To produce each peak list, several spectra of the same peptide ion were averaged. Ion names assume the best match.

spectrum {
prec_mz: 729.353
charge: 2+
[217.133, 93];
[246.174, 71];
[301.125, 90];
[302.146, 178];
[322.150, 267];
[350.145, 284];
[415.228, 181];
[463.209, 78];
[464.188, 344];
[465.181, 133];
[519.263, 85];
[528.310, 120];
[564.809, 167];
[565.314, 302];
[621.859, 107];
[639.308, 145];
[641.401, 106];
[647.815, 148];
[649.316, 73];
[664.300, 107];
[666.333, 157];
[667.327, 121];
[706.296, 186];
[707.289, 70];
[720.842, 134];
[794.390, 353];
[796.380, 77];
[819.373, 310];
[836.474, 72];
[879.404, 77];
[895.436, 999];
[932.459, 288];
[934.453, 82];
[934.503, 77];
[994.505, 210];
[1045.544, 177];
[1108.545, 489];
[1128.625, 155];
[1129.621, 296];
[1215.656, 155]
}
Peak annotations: 301.125 int(WN) | 322.150 a2 | 350.145 b2 | 464.188 b3 | 519.263 y4 | 647.815 y10++ | 664.300 b5 | 666.333 y5 | 667.327 y5 13C | 794.390 y6 | 895.436 y7 | 994.505 y8 | 1108.545 y9
Best hit: YWNVTQFAC(+57.02)LR
Estimated confidence: firm
Other contenders: n/a
Elemental formula: C67H96N18O17S; Monoisotopic mass: 1456.6922 Da; Explained intensity: 48%; Backbone bonds with an ion: 7 of 10

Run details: The material is from Zea mays. Fragmented using CID.